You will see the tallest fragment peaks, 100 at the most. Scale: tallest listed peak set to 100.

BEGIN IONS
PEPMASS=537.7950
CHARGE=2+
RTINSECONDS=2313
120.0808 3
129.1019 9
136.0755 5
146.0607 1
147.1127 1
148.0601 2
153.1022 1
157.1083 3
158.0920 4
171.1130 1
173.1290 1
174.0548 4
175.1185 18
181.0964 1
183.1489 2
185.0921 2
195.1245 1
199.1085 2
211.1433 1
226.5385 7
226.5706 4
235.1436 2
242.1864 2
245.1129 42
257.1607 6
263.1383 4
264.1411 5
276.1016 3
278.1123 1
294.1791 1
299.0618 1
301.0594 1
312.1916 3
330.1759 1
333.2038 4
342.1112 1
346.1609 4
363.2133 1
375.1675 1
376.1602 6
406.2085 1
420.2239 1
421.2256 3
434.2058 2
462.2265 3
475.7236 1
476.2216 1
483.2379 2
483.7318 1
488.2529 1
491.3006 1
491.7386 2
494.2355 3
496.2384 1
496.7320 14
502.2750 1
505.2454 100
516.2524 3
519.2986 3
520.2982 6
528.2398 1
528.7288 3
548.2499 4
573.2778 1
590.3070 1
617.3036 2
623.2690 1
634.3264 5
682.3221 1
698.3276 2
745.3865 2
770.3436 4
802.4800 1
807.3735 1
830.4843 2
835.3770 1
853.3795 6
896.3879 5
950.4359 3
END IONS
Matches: {"LKNYPITPE": "fairly confident, 95%"}
Theoretical neutral mass: 1073.5757 Da | Error: -0.2 ppm | Intensity explained: 17% | Backbone bonds with an ion: 5 of 8 | Protein's organism: Fervidobacterium pennivorans | Precursor neutral mass: 1073.575 Da | Order taken from the database: L1-K2, N3-Y4, P5-I6
Ion assignments: 245.1129 -> y2, 136.0755 -> imm Y, 346.1609 -> y3, 519.2986 -> b4, 830.4843 -> b7, 242.1864 -> b2, 148.0601 -> y1, 491.3006 -> a4, 802.4800 -> a7

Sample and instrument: Sample: Fervidobacterium pennivorans DSM 9078. The proteins underwent trypsin digestion. Instrument | Orbitrap Exploris 480.